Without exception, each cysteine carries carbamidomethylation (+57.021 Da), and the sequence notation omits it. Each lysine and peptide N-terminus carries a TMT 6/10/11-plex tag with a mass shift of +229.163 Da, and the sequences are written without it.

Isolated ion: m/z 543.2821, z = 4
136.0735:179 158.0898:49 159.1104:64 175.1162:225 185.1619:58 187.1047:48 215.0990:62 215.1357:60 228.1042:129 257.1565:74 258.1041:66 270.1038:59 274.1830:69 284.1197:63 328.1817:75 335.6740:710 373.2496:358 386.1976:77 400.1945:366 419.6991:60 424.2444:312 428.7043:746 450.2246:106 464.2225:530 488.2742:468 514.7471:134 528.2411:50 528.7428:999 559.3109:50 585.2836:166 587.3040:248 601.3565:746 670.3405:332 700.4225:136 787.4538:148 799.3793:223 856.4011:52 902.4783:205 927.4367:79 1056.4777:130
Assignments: 175.12 -> y1+; 274.18 -> y2+; 373.25 -> y3+; 488.27 -> y4+; 601.36 -> y5+; 700.42 -> y6+; 787.45 -> y7+; 902.48 -> y8+; 424.24 -> b2+; 587.30 -> b3+; 670.34 -> b4+; 335.67 -> b4++; 799.38 -> b5+; 400.19 -> b5++; 856.40 -> b6+; 428.70 -> b6++; 927.44 -> b7+; 464.22 -> b7++; 1056.48 -> b8+; 528.74 -> b8++; 585.28 -> b9++; 158.09 -> y1-NH3+; 257.16 -> y2-NH3+; 419.70 -> b6-H2O++; 559.31 -> a3+; 159.11 -> int SV-CO; 187.10 -> int SV; 215.10 -> int VD; 258.10 -> int EGA; 270.10 -> int T[Dehydrated]EG; 328.18 -> int LVD; 136.07 -> Imm-Y
Sequences that fit:
* GHYT[Dehydrated]EGAELVDSVLDVVR 85%
* something else 15%
PTMs: dehydration on T4 | Monoisotopic mass: 2169.1269 Da | Mass error: -12.7 ppm | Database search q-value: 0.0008 | Order not fixed by the main ion series: G1-H2

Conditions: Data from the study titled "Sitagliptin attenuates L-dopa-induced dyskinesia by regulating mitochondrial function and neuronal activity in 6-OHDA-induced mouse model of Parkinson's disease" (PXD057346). Organism(s): Mus musculus. Sample details: run type: fraction series; material: striatum; mixed conditions: vehicle + L-dopa and sitagliptin + L-dopa; fraction: fraction 05. Digestion was done with trypsin. Spectra were acquired by HCD fragmentation; the instrument was Orbitrap Exploris 240.